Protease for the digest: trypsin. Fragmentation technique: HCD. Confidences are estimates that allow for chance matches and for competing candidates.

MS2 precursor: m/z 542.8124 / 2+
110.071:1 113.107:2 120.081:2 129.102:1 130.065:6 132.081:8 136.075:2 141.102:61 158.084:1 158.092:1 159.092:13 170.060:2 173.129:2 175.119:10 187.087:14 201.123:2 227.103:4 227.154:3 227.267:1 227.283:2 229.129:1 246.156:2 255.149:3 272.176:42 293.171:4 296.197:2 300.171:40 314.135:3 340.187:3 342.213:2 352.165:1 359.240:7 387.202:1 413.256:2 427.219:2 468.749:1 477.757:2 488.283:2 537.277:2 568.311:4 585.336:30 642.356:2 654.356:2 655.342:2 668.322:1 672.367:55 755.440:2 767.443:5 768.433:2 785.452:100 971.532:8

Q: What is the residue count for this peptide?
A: 9 amino acid residues.

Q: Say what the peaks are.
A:
m/z 158.092: y1-NH3
m/z 159.092: imm(W)
m/z 175.119: y1
m/z 300.171: b2
m/z 413.256: b3
m/z 654.356: y6-H2O
m/z 655.342: y6-NH3
m/z 672.367: y6
m/z 767.443: y7-H2O
m/z 785.452: y7

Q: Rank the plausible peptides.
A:
* WLLEGTLPR, 99%

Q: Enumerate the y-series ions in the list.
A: y1, y6 and y7.

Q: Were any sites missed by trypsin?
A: No missed sites.

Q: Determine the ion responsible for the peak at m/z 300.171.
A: The peak at m/z 300.171 comes from b2, that is, the first 2 residues (WL), charge 1+.

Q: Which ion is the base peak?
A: m/z 785.452 = y7; the last 7 residues (LEGTLPR), charge 1+.